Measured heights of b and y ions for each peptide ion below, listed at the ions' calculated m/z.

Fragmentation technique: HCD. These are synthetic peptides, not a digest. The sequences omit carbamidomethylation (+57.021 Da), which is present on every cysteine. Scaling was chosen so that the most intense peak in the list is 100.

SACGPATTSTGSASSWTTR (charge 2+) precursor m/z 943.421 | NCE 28
159.076, 6 [b2+]; 175.119, 8 [y1+]; 276.167, 10 [y2+]; 319.107, 15 [b3+]
376.129, 15 [b4+]; 377.214, 24 [y3+]; 473.181, 3 [b5+]; 544.218, 17 [b6+]
563.294, 13 [y4+]; 645.266, 24 [b7+]; 650.326, 19 [y5+]; 671.815, 2 [y13++]
737.358, 33 [y6+]; 746.314, 11 [b8+]; 755.860, 75 [y15++]; 784.371, 67 [y16++]
808.395, 22 [y7+]; 833.346, 6 [b9+]; 864.386, 100 [y17++]; 895.427, 20 [y8+]
899.905, 3 [y18++]; 952.448, 64 [y9+]; 991.415, 4 [b11+]; 1053.496, 45 [y10+]
1078.447, 3 [b12+]; 1140.528, 82 [y11+]; 1149.484, 2 [b13+]; 1236.516, 2 [b14+]
1241.576, 98 [y12+]; 1342.623, 56 [y13+]; 1413.661, 9 [y14+]; 1509.627, 1 [b16+]
1510.713, 26 [y15+]; 1567.735, 20 [y16+]

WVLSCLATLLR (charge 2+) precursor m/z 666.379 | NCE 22
175.119, 7 [y1+]; 286.155, 71 [b2+]; 288.203, 5 [y2+]; 399.239, 16 [b3+]
401.287, 5 [y3+]; 423.747, 1 [y7++]; 486.271, 5 [b4+]; 502.335, 12 [y4+]
523.805, 16 [y9++]; 573.372, 14 [y5+]; 646.302, 3 [b5+]; 686.456, 9 [y6+]
759.386, 4 [b6+]; 830.423, 5 [b7+]; 846.487, 18 [y7+]; 931.471, 1 [b8+]
933.519, 48 [y8+]; 1044.555, 2 [b9+]; 1046.603, 100 [y9+]; 1145.671, 5 [y10+]
1157.639, 2 [b10+]

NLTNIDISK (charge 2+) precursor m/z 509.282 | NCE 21
147.113, 1 [y1+]; 228.134, 46 [b2+]; 234.145, 5 [y2+]; 329.182, 6 [b3+]
347.229, 2 [y3+]; 395.719, 2 [y7++]; 452.261, 8 [y8++]; 462.256, 6 [y4+]
556.309, 1 [b5+]; 575.340, 4 [y5+]; 671.336, 1 [b6+]; 689.383, 19 [y6+]
784.420, 1 [b7+]; 790.430, 100 [y7+]; 871.452, 1 [b8+]; 903.515, 1 [y8+]

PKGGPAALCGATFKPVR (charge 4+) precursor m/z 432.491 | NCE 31
175.119, 18 [y1+]; 186.124, 4 [y3++]; 226.155, 9 [b2+]; 254.648, 13 [b6++]
290.166, 4 [b7++]; 345.852, 6 [y9+++]; 371.240, 32 [y3+]; 374.229, 6 [y6++]
383.546, 5 [y10+++]; 407.225, 6 [y11+++]; 409.748, 5 [y7++]; 437.251, 6 [b5+]
438.259, 27 [y8++]; 463.255, 2 [y13+++]; 499.335, 15 [y4+]; 508.288, 8 [b6+]
518.274, 100 [y9++]; 518.282, 100 [b16+++]; 574.816, 31 [y10++]; 579.325, 32 [b7+]
610.334, 10 [y11++]; 645.853, 5 [y12++]; 646.404, 13 [y5+]; 692.409, 5 [b8+]
747.451, 16 [y6+]; 818.488, 5 [y7+]; 875.510, 18 [y8+]; 1035.540, 4 [y9+]

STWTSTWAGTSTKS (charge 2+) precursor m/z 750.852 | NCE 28
189.087, 26 [b2+]; 234.145, 19 [y2+]; 335.193, 10 [y3+]; 375.166, 15 [b3+]
422.225, 22 [y4+]; 476.214, 16 [b4+]; 523.272, 13 [y5+]; 563.246, 2 [b5+]
580.294, 53 [y6+]; 651.331, 63 [y7+]; 656.812, 6 [y12++]; 698.331, 4 [b13++]
837.410, 49 [y8+]; 938.458, 49 [y9+]; 1025.490, 100 [y10+]; 1126.537, 97 [y11+]
1312.617, 25 [y12+]

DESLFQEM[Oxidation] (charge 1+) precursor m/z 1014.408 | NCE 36
166.053, 88 [y1+]; 245.077, 59 [b2+]; 295.096, 49 [y2+]; 332.109, 100 [b3+]
423.154, 30 [y3+]; 445.193, 26 [b4+]; 570.223, 19 [y4+]; 592.261, 12 [b5+]

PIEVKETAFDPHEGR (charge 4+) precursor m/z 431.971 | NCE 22
211.144, 5 [b2+]; 232.140, 1 [y2+]; 249.625, 7 [y4++]; 298.151, 100 [y5++]
340.187, 3 [b3+]; 348.700, 1 [b6++]; 361.183, 5 [y3+]; 429.199, 1 [y7++]
434.742, 1 [b8++]; 439.255, 2 [b4+]; 462.565, 1 [y12+++]; 464.717, 1 [y8++]
498.242, 4 [y4+]; 505.579, 2 [y13+++]; 508.277, 1 [b9++]; 515.241, 1 [y9++]
543.274, 3 [y14+++]; 565.790, 41 [b10++]; 579.762, 1 [y10++]; 595.295, 1 [y5+]
693.344, 1 [y12++]; 868.477, 1 [b8+]

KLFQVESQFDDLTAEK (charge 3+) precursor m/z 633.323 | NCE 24
147.113, 8 [y1+]; 242.186, 7 [b2+]; 259.160, 3 [b4++]; 281.166, 1 [y5++]
308.694, 5 [b5++]; 338.679, 1 [y6++]; 347.193, 15 [y3+]; 373.216, 18 [b6++]
389.255, 10 [b3+]; 396.193, 2 [y7++]; 416.732, 14 [b7++]; 448.240, 26 [y4+]
469.727, 34 [y8++]; 480.761, 9 [b8++]; 517.313, 26 [b4+]; 533.756, 7 [y9++]
554.295, 10 [b9++]; 561.324, 18 [y5+]; 577.272, 11 [y10++]; 611.809, 4 [b10++]
616.382, 53 [b5+]; 641.794, 4 [y11++]; 669.322, 5 [b11++]; 676.351, 40 [y6+]
691.328, 4 [y12++]; 725.864, 2 [b12++]; 745.424, 50 [b6+]; 755.357, 2 [y13++]
776.388, 3 [b13++]; 791.378, 100 [y7+]; 811.907, 1 [b14++]; 828.891, 1 [y14++]
832.456, 18 [b7+]; 876.428, 1 [b15++]; 938.447, 98 [y8+]; 960.515, 44 [b8+]
1066.505, 6 [y9+]; 1107.583, 2 [b9+]; 1153.537, 13 [y10+]; 1222.610, 1 [b10+]
1282.580, 2 [y11+]; 1337.637, 2 [b11+]; 1381.648, 1 [y12+]